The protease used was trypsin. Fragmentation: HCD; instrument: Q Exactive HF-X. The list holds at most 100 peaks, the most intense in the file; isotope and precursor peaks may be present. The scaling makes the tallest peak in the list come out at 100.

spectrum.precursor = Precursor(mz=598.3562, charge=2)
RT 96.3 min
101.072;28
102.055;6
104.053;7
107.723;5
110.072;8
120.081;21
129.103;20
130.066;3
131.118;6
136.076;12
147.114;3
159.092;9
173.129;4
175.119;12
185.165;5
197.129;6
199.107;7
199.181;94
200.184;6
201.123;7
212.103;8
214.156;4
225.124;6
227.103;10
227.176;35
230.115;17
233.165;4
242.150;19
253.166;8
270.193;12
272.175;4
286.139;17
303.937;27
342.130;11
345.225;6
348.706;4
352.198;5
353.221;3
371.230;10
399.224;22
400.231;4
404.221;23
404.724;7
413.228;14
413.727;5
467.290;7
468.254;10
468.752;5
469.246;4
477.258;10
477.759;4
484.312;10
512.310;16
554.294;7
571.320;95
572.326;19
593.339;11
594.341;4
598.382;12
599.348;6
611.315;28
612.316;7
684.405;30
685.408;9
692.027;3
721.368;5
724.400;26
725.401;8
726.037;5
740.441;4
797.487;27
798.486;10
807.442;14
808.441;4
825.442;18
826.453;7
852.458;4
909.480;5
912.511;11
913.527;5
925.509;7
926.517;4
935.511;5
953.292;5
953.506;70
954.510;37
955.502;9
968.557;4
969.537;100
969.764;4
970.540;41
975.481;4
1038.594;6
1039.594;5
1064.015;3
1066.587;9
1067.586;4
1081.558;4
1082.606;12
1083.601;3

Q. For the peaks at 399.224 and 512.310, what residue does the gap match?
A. Delta = 113.086; match: leucine or isoleucine (L/I) (residue mass 113.084).

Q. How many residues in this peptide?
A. Residues: 11.

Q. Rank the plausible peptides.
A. LLGDLLPEAVR
Match confidence: high
Next best: none

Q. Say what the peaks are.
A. immonium E = 102.06, y1 = 175.12, a2 = 199.18, a2 M+1 = 200.18, b2 = 227.18, internal LGD = 286.14, y3 = 345.23, a4 = 371.23, b4 = 399.22, b4 M+1 = 400.23, a5 = 484.31, b5 = 512.31, y5-NH3 = 554.29, y5 = 571.32, y5 M+1 = 572.33, y6 = 684.41, y6 M+1 = 685.41, y7 = 797.49, y7 M+1 = 798.49, y8 = 912.51, y9 = 969.54, y9 M+1 = 970.54